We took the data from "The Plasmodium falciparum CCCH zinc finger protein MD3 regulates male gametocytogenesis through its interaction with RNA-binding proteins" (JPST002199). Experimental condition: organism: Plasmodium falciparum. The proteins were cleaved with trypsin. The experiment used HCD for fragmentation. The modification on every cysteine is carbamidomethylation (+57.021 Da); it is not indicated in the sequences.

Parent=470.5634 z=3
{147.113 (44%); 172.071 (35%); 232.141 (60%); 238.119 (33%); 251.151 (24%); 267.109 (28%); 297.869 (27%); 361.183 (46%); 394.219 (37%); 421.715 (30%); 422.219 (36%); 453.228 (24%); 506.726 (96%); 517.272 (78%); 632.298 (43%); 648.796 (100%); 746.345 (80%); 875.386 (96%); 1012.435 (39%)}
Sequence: IGNIHENDGVEGR
Confidence in the match: high, 99%
Runners-up: none in contention
PTMs: none
Elemental formula: C57H92N20O22
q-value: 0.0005
Fragment matches:
int. GN 172.07
y2 232.14
int. IH 251.15
int. HE 267.11
y3 361.18
int. GNIH 422.22
y9²⁺ 506.73
y5 517.27
y6 632.30
y12²⁺ 648.80
y7 746.35
y8 875.39
y9 1012.44